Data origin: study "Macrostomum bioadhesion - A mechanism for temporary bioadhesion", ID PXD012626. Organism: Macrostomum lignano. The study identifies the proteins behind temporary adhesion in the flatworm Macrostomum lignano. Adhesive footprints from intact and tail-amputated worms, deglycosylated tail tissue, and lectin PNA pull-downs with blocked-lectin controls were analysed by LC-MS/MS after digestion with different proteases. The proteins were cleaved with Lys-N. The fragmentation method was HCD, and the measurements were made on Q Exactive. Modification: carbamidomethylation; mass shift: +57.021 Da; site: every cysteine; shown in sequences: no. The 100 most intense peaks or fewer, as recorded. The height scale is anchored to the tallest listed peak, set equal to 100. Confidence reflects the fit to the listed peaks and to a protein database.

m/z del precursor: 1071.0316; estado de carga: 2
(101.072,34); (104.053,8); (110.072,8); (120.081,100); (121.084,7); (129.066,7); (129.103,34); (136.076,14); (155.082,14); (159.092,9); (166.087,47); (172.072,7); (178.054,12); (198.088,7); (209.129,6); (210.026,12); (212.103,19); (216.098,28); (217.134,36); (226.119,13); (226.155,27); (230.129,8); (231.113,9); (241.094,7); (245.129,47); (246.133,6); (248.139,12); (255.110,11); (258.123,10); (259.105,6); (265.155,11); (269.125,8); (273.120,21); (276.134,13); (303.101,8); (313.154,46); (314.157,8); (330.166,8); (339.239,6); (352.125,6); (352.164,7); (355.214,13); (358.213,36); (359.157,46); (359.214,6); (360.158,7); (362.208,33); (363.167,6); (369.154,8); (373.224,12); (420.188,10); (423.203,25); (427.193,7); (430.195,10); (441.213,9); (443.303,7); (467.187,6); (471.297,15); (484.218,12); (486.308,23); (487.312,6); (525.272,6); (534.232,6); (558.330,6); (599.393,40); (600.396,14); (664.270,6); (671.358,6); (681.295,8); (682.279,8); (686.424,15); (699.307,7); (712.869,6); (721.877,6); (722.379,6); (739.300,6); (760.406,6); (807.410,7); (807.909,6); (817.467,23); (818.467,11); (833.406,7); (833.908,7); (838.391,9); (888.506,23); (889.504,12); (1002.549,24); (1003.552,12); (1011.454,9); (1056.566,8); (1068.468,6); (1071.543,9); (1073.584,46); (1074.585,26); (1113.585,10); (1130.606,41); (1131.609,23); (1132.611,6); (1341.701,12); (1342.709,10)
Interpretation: KPFLLSMANAGPNTNGSQFF
Assignment confidence: near certain, 99%
Calculated mass: 2140.0412 Da
Explained intensity: 77%
Backbone bonds with an ion: 16 of 19
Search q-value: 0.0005
Cleavage: one end was not made by the enzyme
Order taken from the database: K1-P2, P12-N13, N15-G16
Fragment ions: 120.081 is imm(F), 166.087 is y1, 245.129 is internal-PF, 313.154 is y2, 1073.584 is b10, 1130.606 is b11, 599.393 is b5, 217.134 is internal-PF-CO, 358.213 is internal-PFL, 101.072 is imm(Q), 216.098 is internal-NT, 226.155 is b2, 1074.585 is b10 isotope, 423.203 is y3-H2O, 1002.549 is b9, 1131.609 is b11 isotope, 486.308 is b4, 888.506 is b8, 817.467 is b7, 273.120 is internal-TNG, 212.103 is internal-PN, 471.297 is internal-PFLL, 686.424 is b6, 155.082 is internal-GP, 600.396 is b5 isotope, 226.119 is internal-AGP, 355.214 is b3-H2O, 276.134 is internal-QF, 889.504 is b8 isotope, 373.224 is b3, 1341.701 is b13, 248.139 is internal-QF-CO, 1003.552 is b9 isotope, 484.218 is internal-PNTNG, 255.110 is internal-TNG-H2O, 818.467 is b7 isotope, 1342.709 is b13 isotope, 1113.585 is b11-NH3, 420.188 is internal-GSQF, 441.213 is y3, 1011.454 is y9, 681.295 is y6-H2O, 269.125 is internal-GPN, 1056.566 is b10-NH3, 682.279 is y6-NH3, 314.157 is y2 isotope, 104.053 is imm(M), 198.088 is internal-NT-H2O, 241.094 is internal-NGS-H2O, 129.066 is internal-AG, 121.084 is imm(F) isotope, 699.307 is y6, 172.072 is internal-NG, 427.193 is internal-PNTN, 807.410 is b16^2+, 1132.611 is b11 2nd isotope, 363.167 is internal-SQF, 246.133 is internal-PF isotope, 259.105 is internal-NGS, 1068.468 is y10, 209.129 is b2-NH3, 359.214 is internal-PFL isotope, 722.379 is b14^2+ isotope, 671.358 is b13^2+, 721.877 is b14^2+, 807.909 is b16^2+ isotope, 487.312 is b4 isotope, 712.869 is b14-H2O^2+, 558.330 is internal-PFLLS